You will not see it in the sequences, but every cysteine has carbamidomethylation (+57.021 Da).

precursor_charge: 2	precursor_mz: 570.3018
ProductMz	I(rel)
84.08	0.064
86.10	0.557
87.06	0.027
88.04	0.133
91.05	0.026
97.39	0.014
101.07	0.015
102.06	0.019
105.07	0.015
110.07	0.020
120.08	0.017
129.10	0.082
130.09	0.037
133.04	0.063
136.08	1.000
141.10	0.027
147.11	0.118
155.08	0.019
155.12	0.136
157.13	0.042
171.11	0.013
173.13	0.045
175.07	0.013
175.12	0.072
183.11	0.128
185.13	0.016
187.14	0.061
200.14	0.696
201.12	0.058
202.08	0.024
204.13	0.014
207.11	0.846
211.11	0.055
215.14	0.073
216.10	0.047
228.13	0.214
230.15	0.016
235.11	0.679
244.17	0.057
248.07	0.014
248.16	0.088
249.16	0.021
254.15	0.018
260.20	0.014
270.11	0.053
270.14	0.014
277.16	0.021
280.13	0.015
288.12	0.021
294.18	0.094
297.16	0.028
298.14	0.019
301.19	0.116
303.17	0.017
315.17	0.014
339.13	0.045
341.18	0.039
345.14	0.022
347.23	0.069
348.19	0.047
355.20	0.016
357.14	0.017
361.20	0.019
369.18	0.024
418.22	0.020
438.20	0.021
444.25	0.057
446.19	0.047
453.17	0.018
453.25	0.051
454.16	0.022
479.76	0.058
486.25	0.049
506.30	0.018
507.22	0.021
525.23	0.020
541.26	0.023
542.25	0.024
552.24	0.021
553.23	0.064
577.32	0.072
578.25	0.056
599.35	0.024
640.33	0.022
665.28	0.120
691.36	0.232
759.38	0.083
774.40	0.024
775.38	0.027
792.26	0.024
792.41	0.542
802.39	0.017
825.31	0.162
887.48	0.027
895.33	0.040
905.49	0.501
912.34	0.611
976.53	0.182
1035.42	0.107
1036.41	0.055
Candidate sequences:
* YALTNTEVTK | firm
Modified residues: none
Calculated mass: 1138.5870 Da
Explained intensity: 60%
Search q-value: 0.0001
Source protein: 40S ribosomal protein S4 (NEZAVI_LOCUS207, A0A9P0E591)
Order not shown by the fragments: T6-E7
What each peak is: 147.11 [y1] | 248.16 [y2] | 347.23 [y3] | 577.32 [y5] | 691.36 [y6] | 792.41 [y7] | 905.49 [y8] | 453.25 [y8^2+] | 976.53 [y9] | 235.11 [b2] | 348.19 [b3] | 129.10 [y1-H2O] | 130.09 [y1-NH3] | 230.15 [y2-H2O] | 774.40 [y7-H2O] | 775.38 [y7-NH3] | 887.48 [y8-H2O] | 444.25 [y8-H2O^2+] | 479.76 [y9-H2O^2+] | 207.11 [a2] | 157.13 [int(AL-CO)] | 173.13 [int(VT-CO)] | 183.11 [int(VT-H2O)] | 185.13 [int(AL)] | 187.14 [int(LT-CO)] | 201.12 [int(VT)] | 215.14 [int(LT)] | 216.10 [int(TN)] | 345.14 [int(NTE)] | 446.19 [int(TNTE)] | 84.08 [immonium K-NH3] | 86.10 [immonium L/I] | 87.06 [immonium N] | 102.06 [immonium E] | 136.08 [immonium Y]

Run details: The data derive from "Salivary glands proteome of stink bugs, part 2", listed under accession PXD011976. The specimen is from Nezara viridula. Salivary glands from four mature females dissected, crushed and sonicated in extraction buffer; reduced, alkylated, cleaned up with a 2D Clean-Up Kit, digested in solution with trypsin; LC-MS/MS on Q Exactive Plus, positive ion mode. Conditions of this sample: material: salivary glands; sex and stage: mature female; extract: soluble protein extract, trypsin digest. Cleavage enzyme: trypsin. Acquisition instrument: Q Exactive Plus.